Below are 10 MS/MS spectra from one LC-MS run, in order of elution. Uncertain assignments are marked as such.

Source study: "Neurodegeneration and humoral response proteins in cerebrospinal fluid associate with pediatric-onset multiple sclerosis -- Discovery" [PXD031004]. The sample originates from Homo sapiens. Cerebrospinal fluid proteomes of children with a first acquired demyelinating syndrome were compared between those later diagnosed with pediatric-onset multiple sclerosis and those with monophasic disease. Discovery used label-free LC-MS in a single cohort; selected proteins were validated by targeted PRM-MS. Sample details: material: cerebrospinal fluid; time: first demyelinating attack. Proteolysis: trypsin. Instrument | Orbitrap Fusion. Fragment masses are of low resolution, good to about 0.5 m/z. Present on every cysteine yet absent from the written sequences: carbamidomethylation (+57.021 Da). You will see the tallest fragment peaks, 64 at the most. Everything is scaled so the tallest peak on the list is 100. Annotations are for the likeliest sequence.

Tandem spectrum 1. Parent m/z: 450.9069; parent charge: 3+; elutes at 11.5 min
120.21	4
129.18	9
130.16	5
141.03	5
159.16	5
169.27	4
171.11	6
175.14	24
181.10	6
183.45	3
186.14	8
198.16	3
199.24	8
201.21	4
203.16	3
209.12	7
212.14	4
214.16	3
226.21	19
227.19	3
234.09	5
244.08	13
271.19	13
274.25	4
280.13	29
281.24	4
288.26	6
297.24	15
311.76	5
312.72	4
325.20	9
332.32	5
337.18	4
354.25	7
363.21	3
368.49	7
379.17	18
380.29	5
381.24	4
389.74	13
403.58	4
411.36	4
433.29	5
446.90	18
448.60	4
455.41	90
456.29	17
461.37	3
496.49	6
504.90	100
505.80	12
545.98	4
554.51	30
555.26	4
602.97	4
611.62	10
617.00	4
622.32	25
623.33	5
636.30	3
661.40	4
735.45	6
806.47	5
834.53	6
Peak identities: 175.14 y1 | 274.25 y2 | 411.36 y3 | 622.32 y5 | 311.76 y5++ | 389.74 y6++ | 455.41 y7++ | 504.90 y8++ | 554.51 y9++ | 611.62 y10++ | 244.08 b2 | 226.21 b2-H2O | 325.20 b3-H2O | 623.33 y5 M+1
Putative peptide: ENVVMRPNHVR (prob. 0.99)
Monoisotopic mass: 1349.6986 Da
Backbone bonds with an ion: 9 of 10

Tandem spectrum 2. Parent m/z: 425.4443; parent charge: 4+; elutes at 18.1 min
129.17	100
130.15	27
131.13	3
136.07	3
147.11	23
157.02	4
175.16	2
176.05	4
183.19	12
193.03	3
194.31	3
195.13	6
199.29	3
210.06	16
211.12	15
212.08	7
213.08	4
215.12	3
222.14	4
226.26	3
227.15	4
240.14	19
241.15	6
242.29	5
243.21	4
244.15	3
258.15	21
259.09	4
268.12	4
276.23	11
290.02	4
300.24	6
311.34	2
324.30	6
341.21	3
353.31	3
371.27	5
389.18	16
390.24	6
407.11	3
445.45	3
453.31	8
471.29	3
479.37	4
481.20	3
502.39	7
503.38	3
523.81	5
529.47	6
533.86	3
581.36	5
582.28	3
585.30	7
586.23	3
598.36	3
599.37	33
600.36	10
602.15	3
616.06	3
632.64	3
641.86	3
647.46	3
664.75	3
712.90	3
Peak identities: 175.16 y1 | 276.23 y2 | 599.37 y4 | 389.18 b3 | 258.15 y2-H2O | 136.07 Imm-Y | 390.24 b3 M+1 | 600.36 y4 M+1
Putative peptide: EMQDVQGALQCYTR (prob. 0.90)
Monoisotopic mass: 1697.7501 Da
Backbone bonds with an ion: 4 of 13

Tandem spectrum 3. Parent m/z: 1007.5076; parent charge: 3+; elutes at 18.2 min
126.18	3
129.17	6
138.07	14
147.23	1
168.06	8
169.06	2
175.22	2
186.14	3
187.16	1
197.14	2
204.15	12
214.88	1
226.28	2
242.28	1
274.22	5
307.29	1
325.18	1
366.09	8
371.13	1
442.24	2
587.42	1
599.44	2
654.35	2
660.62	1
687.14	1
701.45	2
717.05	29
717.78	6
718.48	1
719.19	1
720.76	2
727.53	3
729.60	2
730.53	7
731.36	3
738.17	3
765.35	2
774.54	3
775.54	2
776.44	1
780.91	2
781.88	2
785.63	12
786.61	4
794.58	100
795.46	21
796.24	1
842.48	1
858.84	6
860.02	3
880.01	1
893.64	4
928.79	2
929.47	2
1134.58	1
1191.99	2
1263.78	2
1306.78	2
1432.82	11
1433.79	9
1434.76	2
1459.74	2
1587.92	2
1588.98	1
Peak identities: 893.64 y7 | 1191.99 y10 | 129.17 y1-H2O | 717.05 b12++ or y12++ | 794.58 y13++ or b13++ | 1432.82 y12 or b12
Putative peptide: CRQALM(+15.99)EEQVNGRLQGQLNEIYNLK (prob. 0.75); else ITTVFSHAQTVVLCVGCSTVLCQPTGGK (prob. 0.05)
More than one sequence is compatible with the scan.

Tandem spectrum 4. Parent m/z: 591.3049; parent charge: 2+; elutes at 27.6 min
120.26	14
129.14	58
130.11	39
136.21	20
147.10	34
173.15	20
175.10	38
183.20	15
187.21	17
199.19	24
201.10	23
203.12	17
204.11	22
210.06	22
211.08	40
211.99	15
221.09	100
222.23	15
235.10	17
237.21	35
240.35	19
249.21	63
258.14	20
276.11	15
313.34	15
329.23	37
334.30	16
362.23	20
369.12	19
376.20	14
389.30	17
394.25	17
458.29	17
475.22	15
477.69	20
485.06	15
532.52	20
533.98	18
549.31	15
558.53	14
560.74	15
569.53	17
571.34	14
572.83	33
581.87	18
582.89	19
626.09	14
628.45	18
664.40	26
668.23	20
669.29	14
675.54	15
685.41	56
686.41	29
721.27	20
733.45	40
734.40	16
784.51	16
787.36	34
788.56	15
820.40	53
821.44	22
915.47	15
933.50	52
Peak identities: 147.10 y1 | 733.45 y7 | 820.40 y8 | 933.50 y9 | 249.21 b2 | 362.23 b3 | 129.14 y1-H2O | 915.47 y9-H2O | 221.09 a2 | 334.30 a3 | 734.40 y7 M+1 | 821.44 y8 M+1
Putative peptide: TFLSPATSETK (prob. 0.50)

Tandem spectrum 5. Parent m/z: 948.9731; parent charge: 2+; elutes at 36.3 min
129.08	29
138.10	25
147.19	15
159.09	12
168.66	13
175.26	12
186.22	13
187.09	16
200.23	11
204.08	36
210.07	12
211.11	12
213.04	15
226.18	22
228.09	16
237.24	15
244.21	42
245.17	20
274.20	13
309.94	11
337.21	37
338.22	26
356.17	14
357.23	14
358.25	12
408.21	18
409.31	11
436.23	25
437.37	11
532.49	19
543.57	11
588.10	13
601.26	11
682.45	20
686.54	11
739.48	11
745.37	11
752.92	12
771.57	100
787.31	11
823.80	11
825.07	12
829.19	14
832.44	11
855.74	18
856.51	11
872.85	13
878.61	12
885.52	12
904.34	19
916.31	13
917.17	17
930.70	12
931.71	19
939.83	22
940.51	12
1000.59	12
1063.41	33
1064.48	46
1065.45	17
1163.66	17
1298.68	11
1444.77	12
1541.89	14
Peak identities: 147.19 y1 | 244.21 y2 | 357.23 y3 | 686.54 y6 | 787.31 y7 | 1444.77 y13 | 1541.89 y14 | 771.57 y14++ | 228.09 b3 | 356.17 b4 | 129.08 y1-H2O | 226.18 y2-H2O | 885.52 y8-NH3 | 210.07 b3-H2O | 436.23 b5-NH3 | 200.23 a3 | 939.83 parent-H2O++
Putative peptide: GGLQPPDSKDDTPMTLPK (prob. 0.90)
Monoisotopic mass: 1895.9299 Da
Backbone bonds with an ion: 8 of 17

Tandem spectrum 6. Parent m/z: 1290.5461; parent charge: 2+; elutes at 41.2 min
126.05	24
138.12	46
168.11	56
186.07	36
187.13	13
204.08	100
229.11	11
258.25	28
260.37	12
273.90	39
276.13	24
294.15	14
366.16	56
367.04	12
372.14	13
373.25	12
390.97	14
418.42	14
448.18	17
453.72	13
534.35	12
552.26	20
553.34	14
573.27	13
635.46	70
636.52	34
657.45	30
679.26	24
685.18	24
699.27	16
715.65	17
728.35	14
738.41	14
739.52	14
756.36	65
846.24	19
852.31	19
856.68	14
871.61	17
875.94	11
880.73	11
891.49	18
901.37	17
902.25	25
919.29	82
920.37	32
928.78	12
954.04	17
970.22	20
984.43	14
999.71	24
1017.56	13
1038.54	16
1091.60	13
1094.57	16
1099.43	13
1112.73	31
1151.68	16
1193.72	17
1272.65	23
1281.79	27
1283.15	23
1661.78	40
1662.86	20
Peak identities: 276.13 y2 | 448.18 y4 | 679.26 y6 | 1661.78 y15 | 685.18 b5 | 756.36 b6 | 919.29 b7 | 901.37 b7-H2O | 902.25 b7-NH3 | 728.35 a6 | 390.97 a3 or y3 | 1281.79 parent-H2O++ | 920.37 b7 M+1 | 1662.86 y15 M+1
Putative peptide: EECEHAYPGQITQNMLCAGDEK (prob. 0.90)
Monoisotopic mass: 2579.0727 Da
Backbone bonds with an ion: 6 of 21

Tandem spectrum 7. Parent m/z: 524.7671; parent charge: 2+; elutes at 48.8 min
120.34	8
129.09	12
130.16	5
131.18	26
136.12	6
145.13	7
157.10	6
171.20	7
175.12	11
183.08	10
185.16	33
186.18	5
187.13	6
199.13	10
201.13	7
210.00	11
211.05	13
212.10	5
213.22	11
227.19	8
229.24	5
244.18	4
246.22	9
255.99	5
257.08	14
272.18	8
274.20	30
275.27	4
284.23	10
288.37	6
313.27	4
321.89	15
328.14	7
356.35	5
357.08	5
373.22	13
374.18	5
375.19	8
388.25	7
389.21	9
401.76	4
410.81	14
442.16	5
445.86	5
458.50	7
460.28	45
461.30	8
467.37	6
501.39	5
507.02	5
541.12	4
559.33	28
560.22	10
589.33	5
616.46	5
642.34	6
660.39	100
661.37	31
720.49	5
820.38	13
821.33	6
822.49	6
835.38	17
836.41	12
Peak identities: 175.12 y1 | 389.21 y3 | 185.16 b2 | 373.22 b4 | 660.39 b7 | 272.18 y2-H2O | 642.34 b7-H2O | 460.28 y4 or b5 | 661.37 b7 M+1
Putative peptide: AITSSEAVDR (prob. 0.98)
Monoisotopic mass: 1047.5197 Da
Backbone bonds with an ion: 4 of 9

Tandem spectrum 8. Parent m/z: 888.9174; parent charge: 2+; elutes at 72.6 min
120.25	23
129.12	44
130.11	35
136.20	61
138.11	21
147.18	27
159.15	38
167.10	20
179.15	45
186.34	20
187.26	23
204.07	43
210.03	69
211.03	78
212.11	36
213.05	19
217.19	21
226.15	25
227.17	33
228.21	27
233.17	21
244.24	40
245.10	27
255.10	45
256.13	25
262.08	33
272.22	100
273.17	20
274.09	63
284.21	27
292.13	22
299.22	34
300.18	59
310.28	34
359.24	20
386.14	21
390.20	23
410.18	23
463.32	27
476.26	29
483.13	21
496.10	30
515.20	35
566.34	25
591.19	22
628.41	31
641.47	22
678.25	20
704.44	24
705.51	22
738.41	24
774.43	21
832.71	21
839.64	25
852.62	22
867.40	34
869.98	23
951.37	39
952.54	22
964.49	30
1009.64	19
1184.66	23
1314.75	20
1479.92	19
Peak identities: 262.08 y2 | 476.26 y4 | 591.19 y5 | 704.44 y6 | 867.40 y7 | 1314.75 y11 | 300.18 b2 | 463.32 b3 | 272.22 a2 | 566.34 a4 | 136.20 Imm-Y
Putative peptide: WLYMDSNYLDTLSR (prob. 0.99)
Monoisotopic mass: 1775.8189 Da
Backbone bonds with an ion: 7 of 13

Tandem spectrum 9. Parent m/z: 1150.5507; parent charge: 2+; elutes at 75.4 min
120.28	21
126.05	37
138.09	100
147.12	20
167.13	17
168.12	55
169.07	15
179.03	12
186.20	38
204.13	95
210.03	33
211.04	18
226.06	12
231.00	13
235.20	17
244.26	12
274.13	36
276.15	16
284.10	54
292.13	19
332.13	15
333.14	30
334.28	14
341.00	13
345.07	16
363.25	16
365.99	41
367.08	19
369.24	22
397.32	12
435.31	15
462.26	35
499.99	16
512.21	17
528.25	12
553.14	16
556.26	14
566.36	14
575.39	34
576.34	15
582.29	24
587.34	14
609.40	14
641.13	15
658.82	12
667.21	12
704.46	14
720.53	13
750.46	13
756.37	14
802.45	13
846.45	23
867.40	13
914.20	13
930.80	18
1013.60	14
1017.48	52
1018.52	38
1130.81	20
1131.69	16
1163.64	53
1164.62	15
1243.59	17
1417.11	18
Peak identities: 147.12 y1 | 333.14 y3 | 462.26 y4 | 575.39 y5 | 802.45 y7 | 1017.48 y9 | 1130.81 y10 | 1243.59 y11 | 363.25 b4 | 345.07 b4-H2O | 704.46 b7-H2O | 867.40 b8-H2O | 276.15 y2 or b3 | 120.28 Imm-F | 576.34 y5 M+1 | 1018.52 y9 M+1 | 1131.69 y10 M+1
Putative peptide: AGFSEDDYTALISQNILEGEK (prob. 0.98)
Monoisotopic mass: 2299.0856 Da
Backbone bonds with an ion: 9 of 20

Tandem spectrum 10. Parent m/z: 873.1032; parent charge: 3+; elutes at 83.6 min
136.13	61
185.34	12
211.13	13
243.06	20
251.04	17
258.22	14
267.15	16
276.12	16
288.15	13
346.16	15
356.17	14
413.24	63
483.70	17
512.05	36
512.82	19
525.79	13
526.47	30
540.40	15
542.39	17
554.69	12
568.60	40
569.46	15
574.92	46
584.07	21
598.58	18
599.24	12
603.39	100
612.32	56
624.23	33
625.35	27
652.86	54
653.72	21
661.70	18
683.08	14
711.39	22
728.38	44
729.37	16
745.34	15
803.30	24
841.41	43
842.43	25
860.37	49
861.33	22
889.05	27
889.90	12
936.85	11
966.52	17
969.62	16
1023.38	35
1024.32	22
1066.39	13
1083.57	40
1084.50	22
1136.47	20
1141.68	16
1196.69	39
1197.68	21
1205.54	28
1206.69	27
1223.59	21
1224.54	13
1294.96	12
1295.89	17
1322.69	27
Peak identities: 1322.69 y13 | 661.70 y13++ | 612.32 b5 | 711.39 b6 | 356.17 b6++ | 860.37 b17++
Putative peptide: LWGRVVERVEAGGGVGPFQACGCR (prob. 0.45)